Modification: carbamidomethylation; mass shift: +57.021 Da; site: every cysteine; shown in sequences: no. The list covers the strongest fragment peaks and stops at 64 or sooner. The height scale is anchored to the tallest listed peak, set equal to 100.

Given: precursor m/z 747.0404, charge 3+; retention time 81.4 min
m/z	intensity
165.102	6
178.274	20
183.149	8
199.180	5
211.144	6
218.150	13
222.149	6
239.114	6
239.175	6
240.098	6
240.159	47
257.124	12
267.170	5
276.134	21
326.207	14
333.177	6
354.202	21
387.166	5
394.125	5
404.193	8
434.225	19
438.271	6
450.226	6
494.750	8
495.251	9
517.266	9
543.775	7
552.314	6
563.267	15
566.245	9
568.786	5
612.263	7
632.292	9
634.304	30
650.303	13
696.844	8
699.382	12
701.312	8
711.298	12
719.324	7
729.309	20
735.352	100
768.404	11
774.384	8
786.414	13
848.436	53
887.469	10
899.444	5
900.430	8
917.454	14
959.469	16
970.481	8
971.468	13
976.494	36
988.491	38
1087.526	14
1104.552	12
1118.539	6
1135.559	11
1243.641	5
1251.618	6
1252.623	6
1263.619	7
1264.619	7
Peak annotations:
183.15 a2
211.14 b2
218.15 y2
257.12 internal QQ
276.13 internal FQ
333.18 y3
404.19 internal FQQ
434.23 y4
438.27 b4
543.78 y10-H2O++
552.31 b5
563.27 y5
634.30 y6
699.38 b6
735.35 y7
768.40 b7-H2O
786.41 b7
848.44 y8
899.44 b8-H2O
900.43 b8-NH3
917.45 b8
959.47 y9-NH3
970.48 b9-H2O
971.47 b9-NH3
976.49 y9
988.49 b9
1087.53 y10-NH3
1104.55 y10
1118.54 b10-NH3
1135.56 b10
1251.62 y11
1252.62 y11 isotope
1263.62 b11
1264.62 b11 isotope
Peptide matches:
1. PILNNFSMAFQQITAETDAK	99%
Error: +0.1 ppm | Intensity explained: 64% | Bond coverage: 16 of 19 | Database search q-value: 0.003 | Order taken from the database: P1-I2, L3-N4, A19-K20

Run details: The specimen is from Saccharomyces cerevisiae. Crosslinking mass spectrometry was used to check the 3D organisation of the phosphorylated MCM2-7 double hexamer bound to Sld3-Sld7, especially the flexible Sld3/7 regions, in support of cryo-EM models. A single BS3-crosslinked preparation was digested and fractionated by size exclusion chromatography, and each fraction was analysed by LC-MS/MS, with some fractions injected twice. Peptides were generated by digestion with trypsin. The mass spectrometer used for acquisition was Orbitrap Fusion Lumos.